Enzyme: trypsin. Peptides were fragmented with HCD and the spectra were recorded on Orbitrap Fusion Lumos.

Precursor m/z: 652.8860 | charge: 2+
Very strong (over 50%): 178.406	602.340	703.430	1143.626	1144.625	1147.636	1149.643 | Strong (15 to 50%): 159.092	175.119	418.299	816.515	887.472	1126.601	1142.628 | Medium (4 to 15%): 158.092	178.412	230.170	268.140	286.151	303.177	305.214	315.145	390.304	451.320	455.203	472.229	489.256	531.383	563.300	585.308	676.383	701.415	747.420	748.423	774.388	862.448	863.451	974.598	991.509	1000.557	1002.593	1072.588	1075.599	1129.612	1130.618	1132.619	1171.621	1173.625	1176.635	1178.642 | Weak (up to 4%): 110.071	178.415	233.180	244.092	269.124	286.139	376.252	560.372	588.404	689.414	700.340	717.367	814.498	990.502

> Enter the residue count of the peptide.
Residue count: 8.

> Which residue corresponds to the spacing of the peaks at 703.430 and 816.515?
The separation is 113.085, consistent with leucine or isoleucine (L/I) at residue mass 113.084.

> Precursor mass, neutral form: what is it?
Result 1303.757 Da; calc: (m/z − 1.00728) × 2.

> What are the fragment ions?
175.119 y1 +R; 303.177 y2 +Q; 489.256 y3 +W; 602.340 y4 +L; 717.367 y5 +D; 774.388 y6 +G; 887.472 y7 +L; 418.299 b1 +(tmtpro)-L; 531.383 b2 +L; 588.404 b3 +G; 703.430 b4 +D; 816.515 b5 +L; 1002.593 b6 +W; 158.092 y1-NH3; 286.151 y2-NH3; 472.229 y3-NH3; 585.308 y4-NH3; 700.340 y5-NH3; 390.304 a1; 974.598 a6; 286.139 LGD internal; 159.092 imm W; 305.214 intact tag

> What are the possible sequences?
(tmtpro)-LLGDLWQR (very high)